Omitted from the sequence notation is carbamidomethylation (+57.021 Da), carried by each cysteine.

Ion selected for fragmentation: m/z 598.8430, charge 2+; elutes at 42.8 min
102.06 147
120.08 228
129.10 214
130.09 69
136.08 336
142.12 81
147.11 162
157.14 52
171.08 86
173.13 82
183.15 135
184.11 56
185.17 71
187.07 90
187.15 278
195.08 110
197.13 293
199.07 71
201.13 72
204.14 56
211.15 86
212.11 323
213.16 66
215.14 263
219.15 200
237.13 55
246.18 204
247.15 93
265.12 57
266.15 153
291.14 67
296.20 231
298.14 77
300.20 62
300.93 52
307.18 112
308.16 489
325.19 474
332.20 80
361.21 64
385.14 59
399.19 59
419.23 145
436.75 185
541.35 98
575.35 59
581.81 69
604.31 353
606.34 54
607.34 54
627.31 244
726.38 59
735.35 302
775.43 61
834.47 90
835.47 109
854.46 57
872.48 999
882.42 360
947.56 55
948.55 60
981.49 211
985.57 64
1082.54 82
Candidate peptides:
* NPLPAETIDVK	0.90
Monoisotopic mass: 1195.6449 Da | Error: +22.2 ppm | Matched intensity: 47% | Protein: MBL fold metallo-hydrolase (RAK27_10175, A0AAW9JTX6) | Taxon: Carnobacterium maltaromaticum | Observed mass: 1195.671 Da
Matched peaks:
- Imm-E, 102.06
- y1-H2O, 129.10
- y1-NH3, 130.09
- y1, 147.11
- a2, 184.11
- b2-NH3, 195.08
- b2, 212.11
- y2, 246.18
- int(PAE), 298.14
- b3-H2O, 307.18
- b3-NH3, 308.16
- b3, 325.19
- y3, 361.21
- int(PAET), 399.19
- y8++, 436.75
- y5, 575.35
- b6-H2O, 604.31
- int(PAETID), 627.31
- y7, 775.43
- y8-H2O, 854.46
- y8, 872.48
- y9, 985.57
Probable second peptide in the scan: LTVFMGQSGAGK, charge 2, m/z 598.32; its peaks: y2 204.14, b2 215.14, y4 332.20, y5 419.23, y8 735.35, y9 882.42, y10 981.49, y11 1082.54

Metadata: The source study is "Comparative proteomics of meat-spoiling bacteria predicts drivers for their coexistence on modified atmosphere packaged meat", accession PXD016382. Digestion enzyme: trypsin. The fragmentation method was HCD, and the measurements were made on Q Exactive HF-X.